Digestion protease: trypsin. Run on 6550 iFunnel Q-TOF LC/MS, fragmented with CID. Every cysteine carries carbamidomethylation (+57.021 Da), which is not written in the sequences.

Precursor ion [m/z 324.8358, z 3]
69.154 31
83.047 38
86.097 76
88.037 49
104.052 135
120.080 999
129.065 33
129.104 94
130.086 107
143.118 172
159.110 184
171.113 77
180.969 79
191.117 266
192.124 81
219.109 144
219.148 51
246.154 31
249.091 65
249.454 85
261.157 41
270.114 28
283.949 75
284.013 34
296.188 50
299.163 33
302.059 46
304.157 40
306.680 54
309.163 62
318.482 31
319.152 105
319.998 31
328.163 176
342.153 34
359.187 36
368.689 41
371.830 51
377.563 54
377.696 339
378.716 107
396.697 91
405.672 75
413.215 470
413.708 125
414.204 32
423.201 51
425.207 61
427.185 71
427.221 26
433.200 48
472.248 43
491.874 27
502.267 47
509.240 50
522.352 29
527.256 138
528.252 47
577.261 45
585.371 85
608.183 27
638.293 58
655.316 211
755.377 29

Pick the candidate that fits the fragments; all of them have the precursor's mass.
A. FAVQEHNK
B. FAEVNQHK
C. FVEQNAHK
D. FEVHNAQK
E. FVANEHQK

A
For the b and y ions, the match counts are 7 for A, 3 for B, 2 for C, 2 for D and 3 for E.

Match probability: 0.99
Explained peaks:
120.08 → F immonium
413.22 → y7++
377.70 → y6++
191.12 → a2
655.32 → y5
328.16 → y5++
143.12 → int(AV-CO)
219.11 → b2
527.26 → y4
130.09 → y1-NH3
319.15 → y5-H2O++
129.10 → y1-H2O
171.11 → int(AV)
638.29 → y5-NH3
509.24 → y4-H2O
261.16 → y2
368.69 → y6-H2O++